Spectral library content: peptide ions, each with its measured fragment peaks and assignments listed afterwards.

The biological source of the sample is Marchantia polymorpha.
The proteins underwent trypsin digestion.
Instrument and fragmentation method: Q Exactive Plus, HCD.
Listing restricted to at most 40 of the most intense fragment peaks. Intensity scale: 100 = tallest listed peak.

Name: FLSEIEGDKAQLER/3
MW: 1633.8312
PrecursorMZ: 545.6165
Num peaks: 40
110.071 3
120.081 100 imm(F)
129.102 12
136.075 20
147.112 4
165.101 4
167.019 19
175.119 15 y1
189.087 7 internal SE-CO
215.139 7 internal EI-CO
217.081 19 internal SE
233.164 52 a2
243.133 6 internal EI
244.165 4
261.159 12 b2
276.133 6
330.164 6 internal LSE
343.207 4
404.659 7
417.245 4 y3
458.745 9 y8(2+)
514.260 9 y9-H2O(2+)
523.266 16 y9(2+)
579.808 26 y10(2+)
587.327 4
616.343 9 y5
644.330 8 y11(2+)
667.343 6
678.838 5 y12-H2O(2+)
687.845 71 y12(2+)
709.323 5
715.426 7
734.393 4
744.395 11
766.407 5
859.459 4 y7
916.482 17 y8
925.418 15
1045.523 14 y9
1158.615 4 y10
Match confidence: 99%

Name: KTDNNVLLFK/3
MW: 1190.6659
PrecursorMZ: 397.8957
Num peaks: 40
120.081 48 imm(F)
129.102 64 y1-H2O
130.086 33 y1-NH3
136.076 23
141.102 13
147.113 67 y1
169.097 18
175.118 9
183.149 9
199.180 21 internal LL-CO
227.175 32 internal LL
233.164 22 internal LF-CO
261.158 7 internal LF
276.172 13 y2-H2O
287.133 9 b5(2+)
294.180 100 y2
297.132 8
305.152 6
305.645 33
314.158 15
341.217 21
345.176 8 b3
407.265 57 y3
442.190 17 b4-NH3
459.220 22 b4
494.184 8
511.216 6
513.313 8
520.348 84 y4
521.198 7
538.226 13
539.208 27
556.235 80 b5-NH3
573.261 46 b5
584.375 16
626.397 15
655.303 11 b6-NH3
672.335 12 b6
681.425 6
697.436 13
Match confidence: 99%

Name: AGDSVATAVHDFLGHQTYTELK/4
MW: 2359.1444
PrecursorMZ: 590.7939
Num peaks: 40
101.071 50 a2
110.071 46 imm(H)
120.081 18 imm(F)
129.065 100 b2
129.102 35 y1-H2O
130.086 25 y1-NH3
143.117 16 internal VA-CO
147.112 41 y1
159.112 45 internal SV-CO
171.111 16 internal VA
187.107 30 internal SV
203.065 25 internal DS
226.118 24
244.092 55 b3
260.087 26 internal GDS
260.196 59 y2
284.122 23
313.112 23 b4-H2O
313.149 28
331.123 22 b4
341.144 15
384.186 20
412.177 14 b5-H2O
530.260 16 y13(3+)
586.963 17 y15(3+)
620.644 22 y16(3+)
620.981 31 y16(3+) M+1
638.323 17
638.654 22
644.325 76 y17(3+)
677.677 18
726.357 20 y12(2+)
754.395 34 y6
794.889 67 y13(2+)
844.423 32 y14(2+)
879.942 39 y15(2+)
882.455 23 y7
930.461 53 y16(2+)
965.985 70 y17(2+)
1076.534 23 y9
Match confidence: 99%

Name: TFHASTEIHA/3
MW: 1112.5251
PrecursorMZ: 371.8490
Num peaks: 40
102.055 10 imm(E)
110.071 100 imm(H)
120.081 19 imm(F)
129.102 21
130.086 10
136.076 6
146.060 7
147.112 14
166.061 13
173.071 14
175.090 6
175.119 10
185.165 9
197.128 7
209.103 15 y2-H2O
215.139 6
221.128 9 a2
227.113 51 y2
248.160 14
251.150 9 internal IH
257.139 8 internal FH-CO
268.107 10
271.176 12
272.138 13
285.009 8
285.134 34 internal FH
286.010 16
300.133 8
340.198 14 y3
356.070 32
356.170 9 internal FHA
368.171 7 b3-H2O
386.180 10 b3
433.212 12 y8(2+)
444.282 22
469.241 8 y4
529.309 7
541.344 8
639.308 7 y6-H2O
728.353 10 y7
Match confidence: 99%

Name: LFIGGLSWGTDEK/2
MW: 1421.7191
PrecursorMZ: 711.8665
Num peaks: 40
110.071 2
116.610 5
120.081 49 imm(F)
129.102 6 y1-H2O
129.176 3
130.086 4 y1-NH3
136.076 8
147.112 5 y1
159.091 5 imm(W)
171.112 5 internal IG
185.092 3
213.086 4
228.134 10 internal IGG
233.164 100 a2
258.145 5 y2-H2O
261.159 82 b2
276.155 7 y2
288.203 4
313.223 6
318.180 3 internal FIG
329.221 3
341.217 3 internal IGGL
374.243 3 b3
375.202 4 internal FIGG
391.182 5 y3
460.291 3 a5
488.286 3 b5
492.228 5 y4
549.251 20 y5
581.790 3 y11(2+)
735.329 18 y6
822.361 32 y7
887.418 3
935.442 6 y8
992.468 19 y9
1031.477 4 y10-H2O
1049.488 78 y10
1144.564 3 y11-H2O
1162.572 47 y11
1309.632 4 y12
Match confidence: 99%

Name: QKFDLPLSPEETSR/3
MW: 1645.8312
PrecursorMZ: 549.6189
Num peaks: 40
120.081 20
129.102 33
130.086 9
136.075 20
147.112 14
157.097 7
175.118 12 y1
183.149 12 internal LP-CO
185.164 36
199.107 12 internal PE-CO
201.123 7 internal LS
211.145 9 internal LP
213.159 10
227.101 9 internal PE
240.133 7 b2-NH3
249.159 11
298.175 10 internal PLS
299.651 11
308.658 13
351.202 7
356.193 7 b6-H2O(2+)
359.670 86 y6(2+)
363.197 12 y3
365.199 18 b6(2+)
403.186 14 y7(2+)
492.239 27 y4
505.258 7
505.764 9
609.785 9
614.325 9 b5-H2O
615.312 17 b5-NH3
616.308 14
621.282 32 y5
632.339 7 b5
717.321 16
717.823 27
718.333 100 y6
767.352 10
805.365 45 y7
918.448 10 y8
Match confidence: 99%